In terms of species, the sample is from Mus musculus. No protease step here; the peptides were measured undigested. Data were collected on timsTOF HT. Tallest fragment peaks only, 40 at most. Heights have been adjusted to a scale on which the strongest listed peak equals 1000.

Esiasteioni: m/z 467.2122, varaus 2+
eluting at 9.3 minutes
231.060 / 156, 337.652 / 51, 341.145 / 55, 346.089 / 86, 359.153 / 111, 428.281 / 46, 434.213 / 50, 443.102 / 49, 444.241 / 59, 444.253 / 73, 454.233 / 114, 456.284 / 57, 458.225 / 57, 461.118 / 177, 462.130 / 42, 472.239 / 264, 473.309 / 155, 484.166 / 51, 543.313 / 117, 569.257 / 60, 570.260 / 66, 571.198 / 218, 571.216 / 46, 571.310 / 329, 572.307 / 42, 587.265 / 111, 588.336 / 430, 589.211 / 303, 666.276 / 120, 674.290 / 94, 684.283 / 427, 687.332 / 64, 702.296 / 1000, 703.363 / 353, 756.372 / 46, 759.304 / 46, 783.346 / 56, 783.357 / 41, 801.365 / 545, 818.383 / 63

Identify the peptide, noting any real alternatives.
DDDDKIVGG 0.99

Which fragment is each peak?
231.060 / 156 b2, 337.652 / 51 ?, 341.145 / 55 ?, 346.089 / 86 b3, 359.153 / 111 ?, 428.281 / 46 ?, 434.213 / 50 ?, 443.102 / 49 b4-H2O, 444.241 / 59 ?, 444.253 / 73 ?, 454.233 / 114 ?, 456.284 / 57 y5-NH3, 458.225 / 57 ?, 461.118 / 177 b4, 462.130 / 42 ?, 472.239 / 264 int(DDKI), 473.309 / 155 y5, 484.166 / 51 ?, 543.313 / 117 ?, 569.257 / 60 ?, 570.260 / 66 ?, 571.198 / 218 b5-H2O, 571.216 / 46 ?, 571.310 / 329 y6-NH3, 572.307 / 42 ?, 587.265 / 111 ?, 588.336 / 430 y6, 589.211 / 303 b5, 666.276 / 120 ?, 674.290 / 94 ?, 684.283 / 427 b6-H2O, 687.332 / 64 ?, 702.296 / 1000 b6, 703.363 / 353 y7, 756.372 / 46 ?, 759.304 / 46 ?, 783.346 / 56 ?, 783.357 / 41 b7-H2O, 801.365 / 545 b7, 818.383 / 63 y8

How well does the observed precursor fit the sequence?
m/z calculated: 467.2116. Resulting error: +1.2 ppm.